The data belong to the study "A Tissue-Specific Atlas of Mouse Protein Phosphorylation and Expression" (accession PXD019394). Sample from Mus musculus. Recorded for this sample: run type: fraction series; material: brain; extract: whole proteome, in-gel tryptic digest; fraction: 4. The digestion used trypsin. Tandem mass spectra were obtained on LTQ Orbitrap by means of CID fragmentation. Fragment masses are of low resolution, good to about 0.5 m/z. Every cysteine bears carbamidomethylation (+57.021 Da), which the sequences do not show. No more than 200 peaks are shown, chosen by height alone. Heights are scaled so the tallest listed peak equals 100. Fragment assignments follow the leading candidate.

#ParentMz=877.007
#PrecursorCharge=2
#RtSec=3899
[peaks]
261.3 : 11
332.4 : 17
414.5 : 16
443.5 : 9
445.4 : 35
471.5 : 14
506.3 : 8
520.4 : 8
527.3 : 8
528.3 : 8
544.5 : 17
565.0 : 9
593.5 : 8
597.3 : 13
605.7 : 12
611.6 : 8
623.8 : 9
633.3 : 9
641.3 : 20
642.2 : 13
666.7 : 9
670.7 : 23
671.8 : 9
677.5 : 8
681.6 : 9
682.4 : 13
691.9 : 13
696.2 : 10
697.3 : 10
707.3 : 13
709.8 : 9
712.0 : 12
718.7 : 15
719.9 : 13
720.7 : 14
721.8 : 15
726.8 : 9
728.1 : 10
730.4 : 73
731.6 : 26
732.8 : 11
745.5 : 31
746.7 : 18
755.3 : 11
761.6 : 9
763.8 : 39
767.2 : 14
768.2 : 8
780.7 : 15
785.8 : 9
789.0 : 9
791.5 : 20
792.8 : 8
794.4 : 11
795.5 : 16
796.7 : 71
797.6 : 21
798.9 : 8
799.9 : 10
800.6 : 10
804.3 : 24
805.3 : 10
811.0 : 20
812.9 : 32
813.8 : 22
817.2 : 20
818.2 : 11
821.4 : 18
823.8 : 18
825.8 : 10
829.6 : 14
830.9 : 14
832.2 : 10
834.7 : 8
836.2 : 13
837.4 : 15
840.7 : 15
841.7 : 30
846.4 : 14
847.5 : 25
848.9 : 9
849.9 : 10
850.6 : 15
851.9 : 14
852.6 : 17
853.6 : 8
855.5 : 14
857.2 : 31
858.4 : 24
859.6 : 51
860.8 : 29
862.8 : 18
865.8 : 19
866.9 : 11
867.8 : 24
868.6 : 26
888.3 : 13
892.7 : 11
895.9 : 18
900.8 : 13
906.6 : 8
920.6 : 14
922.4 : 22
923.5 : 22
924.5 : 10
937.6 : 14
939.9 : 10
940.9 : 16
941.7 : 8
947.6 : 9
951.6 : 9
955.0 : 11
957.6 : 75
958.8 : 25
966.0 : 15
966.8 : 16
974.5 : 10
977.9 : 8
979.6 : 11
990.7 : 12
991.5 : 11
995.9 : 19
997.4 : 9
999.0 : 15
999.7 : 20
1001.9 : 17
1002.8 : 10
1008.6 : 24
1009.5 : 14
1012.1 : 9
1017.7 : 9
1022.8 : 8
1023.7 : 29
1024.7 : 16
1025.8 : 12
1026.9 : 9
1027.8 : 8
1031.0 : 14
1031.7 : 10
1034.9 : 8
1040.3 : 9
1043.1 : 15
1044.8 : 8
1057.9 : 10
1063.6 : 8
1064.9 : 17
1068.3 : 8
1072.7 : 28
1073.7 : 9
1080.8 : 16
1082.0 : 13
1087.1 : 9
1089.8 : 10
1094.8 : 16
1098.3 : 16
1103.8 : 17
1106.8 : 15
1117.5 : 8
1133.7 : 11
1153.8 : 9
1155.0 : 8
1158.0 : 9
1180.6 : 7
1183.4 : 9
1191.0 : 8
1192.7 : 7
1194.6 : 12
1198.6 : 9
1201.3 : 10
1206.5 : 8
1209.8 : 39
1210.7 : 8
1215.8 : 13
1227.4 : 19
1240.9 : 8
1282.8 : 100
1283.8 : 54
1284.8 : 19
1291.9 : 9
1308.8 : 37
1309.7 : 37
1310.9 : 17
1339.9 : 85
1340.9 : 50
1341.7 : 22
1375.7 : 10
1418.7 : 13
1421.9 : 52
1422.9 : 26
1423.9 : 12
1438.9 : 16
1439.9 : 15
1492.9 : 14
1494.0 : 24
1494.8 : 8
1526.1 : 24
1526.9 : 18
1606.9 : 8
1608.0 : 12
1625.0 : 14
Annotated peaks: 1282.8: y11 | 1339.9: y12 | 957.6: y8 | 730.4: y6 | 796.7: b8 | 1283.8: y11 M+1 | 1421.9: b13 | 1340.9: y12 M+1 | 763.8: y14++ | 1209.8: b11 | 1308.8: b12 | 1309.7: b12 M+1 | 445.4: y4 | 812.9: y15++ | 1023.7: b10 | 1072.7: y9 | 1422.9: b13 M+1 | 731.6: y6 M+1 | 958.8: y8 M+1 | 797.6: b8 M+1 | 544.5: y5 | 1438.9: y13 | 1024.7: b10 M+1 | 1439.9: y13 M+1 | 829.6: y7 | 1625.0: y15 | 1492.9: b14 | 261.3: y2 | 1073.7: y9 M+1 | 1210.7: b11 M+1 | 1192.7: b11-NH3
First choice: KVSVGPLDQVWVIANK
How sure: 99%
Formula: C81H133N21O22 | Theoretical neutral mass: 1751.9934 Da | Backbone bonds with an ion: 13 of 15 | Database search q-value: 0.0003 | From protein: Tectonin beta-propeller repeat-containing protein 1 (Tecpr1, Q80VP0) | Protein positions: 1085-1100 | Protein's organism: Mus musculus | Precursor neutral mass: 1751.999 Da | Residues whose order the peaks leave open: P6-L7, N15-K16